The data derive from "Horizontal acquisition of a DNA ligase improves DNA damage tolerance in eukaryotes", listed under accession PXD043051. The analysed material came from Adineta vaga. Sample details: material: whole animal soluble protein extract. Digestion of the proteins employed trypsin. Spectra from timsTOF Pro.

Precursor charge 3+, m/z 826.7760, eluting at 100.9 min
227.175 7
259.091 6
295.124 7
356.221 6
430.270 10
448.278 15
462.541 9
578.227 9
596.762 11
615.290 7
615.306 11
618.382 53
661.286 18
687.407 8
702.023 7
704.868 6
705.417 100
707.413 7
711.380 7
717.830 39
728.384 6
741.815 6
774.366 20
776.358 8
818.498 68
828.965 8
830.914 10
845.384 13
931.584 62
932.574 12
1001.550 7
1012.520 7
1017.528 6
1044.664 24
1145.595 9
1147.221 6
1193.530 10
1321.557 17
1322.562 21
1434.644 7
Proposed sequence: C[Pyro-carbamidomethyl]GYLTEKDLEEILLLSGLSLTK
Certainty: speculative
Precursor neutral mass: 2477.306 Da
Assigned peaks: IL internal at 227.175 | EE internal at 259.091 | y4-H2O at 430.270 | y4 at 448.278 | b5 at 578.227 | b10(2+) at 596.762 | y6 at 618.382 | b11(2+) at 661.286 | y7-H2O at 687.407 | y7 at 705.417 | b12(2+) at 717.830 | b13(2+) at 774.366 | y8 at 818.498 | b14(2+) at 830.914 | y9 at 931.584 | y10 at 1044.664 | b11 at 1321.557 | b11+i at 1322.562 | b12 at 1434.644